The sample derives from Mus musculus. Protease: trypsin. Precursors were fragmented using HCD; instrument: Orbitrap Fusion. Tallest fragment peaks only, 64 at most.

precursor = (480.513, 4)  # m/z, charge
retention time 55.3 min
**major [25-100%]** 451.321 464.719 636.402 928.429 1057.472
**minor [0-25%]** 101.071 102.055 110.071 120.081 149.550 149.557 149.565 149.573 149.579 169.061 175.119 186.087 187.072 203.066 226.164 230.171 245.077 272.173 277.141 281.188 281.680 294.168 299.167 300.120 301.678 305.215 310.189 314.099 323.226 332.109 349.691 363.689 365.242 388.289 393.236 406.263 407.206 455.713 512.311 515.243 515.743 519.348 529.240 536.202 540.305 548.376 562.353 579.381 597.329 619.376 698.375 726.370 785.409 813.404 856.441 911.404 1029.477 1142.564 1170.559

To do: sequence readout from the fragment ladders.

The neutral mass is 1918.023 Da for the 4+ precursor at m/z 480.513.

y ions read from the C-terminal end; the starting point is water plus a proton (19.018):
y1 451.321: +432.303 = K(+304.21)
y2 579.381: +128.060 = Q
y3 636.402: +57.021 = G
Last y ion to MH+: 1282.63 = unidentified residues

b series | from N-terminus | start H+ (1.007):
b2 294.168: +293.161 = maybe H + R; order not shown
b3 393.236: +99.068 = V
b4 540.305: +147.069 = F
b5 597.329: +57.024 = G
b6 726.370: +129.041 = E
b7 813.404: +87.034 = S
b8 928.429: +115.025 = D
b9 1057.472: +129.043 = E
b10 1170.559: +113.087 = L/I

Between the cleavages of b 1170.559 and y 636.402, by the precursor mass: 113.08 = L/I

From these steps alone: <gap 293.161>VFGESDELLGQK[+304.2071]. L stands for leucine or isoleucine, which have the same mass.

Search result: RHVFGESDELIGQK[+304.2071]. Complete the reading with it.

RH weighs 293.160, for the gap of 293.161.
The whole peptide comes to 1918.023 Da, against 1918.023 measured.

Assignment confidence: high, 99%
Explained peaks:
* 101.071 = Q immonium
* 102.055 = E immonium
* 110.071 = H immonium
* 120.081 = F immonium
* 169.061 = internal-GE-H2O
* 186.087 = internal-GQ
* 187.072 = internal-GE
* 203.066 = internal-SD
* 226.164 = y1++
* 245.077 = internal-DE
* 277.141 = b2-NH3
* 281.680 = y2-NH3++
* 294.168 = b2
* 299.167 = b5++
* 305.215 = cleaved tag
* 310.189 = y3-NH3++
* 314.099 = internal-ESD-H2O
* 332.109 = internal-ESD
* 363.689 = b6++
* 365.242 = a3
* 393.236 = b3
* 407.206 = b7++
* 451.321 = y1
* 455.713 = b8-H2O++
* 464.719 = b8++
* 512.311 = a4
* 529.240 = b9++
* 540.305 = b4
* 562.353 = y2-NH3
* 579.381 = y2
* 597.329 = b5
* 619.376 = y3-NH3
* 636.402 = y3
* 698.375 = a6
* 726.370 = b6
* 785.409 = a7
* 813.404 = b7
* 911.404 = b8-NH3
* 928.429 = b8
* 1029.477 = a9
* 1057.472 = b9
* 1142.564 = a10
* 1170.559 = b10